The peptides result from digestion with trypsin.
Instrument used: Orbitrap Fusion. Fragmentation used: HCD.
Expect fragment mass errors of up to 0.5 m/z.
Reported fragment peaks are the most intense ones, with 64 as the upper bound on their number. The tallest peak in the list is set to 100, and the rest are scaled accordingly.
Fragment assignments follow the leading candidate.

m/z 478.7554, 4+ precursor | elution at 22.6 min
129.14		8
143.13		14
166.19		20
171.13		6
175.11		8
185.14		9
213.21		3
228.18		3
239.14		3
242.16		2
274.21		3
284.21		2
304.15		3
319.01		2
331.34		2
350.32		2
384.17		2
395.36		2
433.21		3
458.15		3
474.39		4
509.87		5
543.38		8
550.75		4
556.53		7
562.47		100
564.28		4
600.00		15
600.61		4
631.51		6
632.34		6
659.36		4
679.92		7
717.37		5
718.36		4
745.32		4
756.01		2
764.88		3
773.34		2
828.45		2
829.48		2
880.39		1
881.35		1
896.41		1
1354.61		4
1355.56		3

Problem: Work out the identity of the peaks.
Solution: 175.11 -> y1 | 166.19 -> y2++ | 274.21 -> y4++ | 509.87 -> y8++ | 679.92 -> y12++ | 543.38 -> y14+++ | 600.00 -> y16+++ | 228.18 -> b3 | 143.13 -> b4++ | 659.36 -> y5-NH3 | 562.47 -> b12++ or y15+++ | 474.39 -> p-H2O++++

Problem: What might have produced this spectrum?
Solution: GGIGLRGPGETQLETDRR
Confidence: near certain

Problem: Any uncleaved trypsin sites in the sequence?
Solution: Missed cleavage count: 2; located after R6 and R17.

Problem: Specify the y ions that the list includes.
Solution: y1, y2, y4, y8, y12, y14 and y16.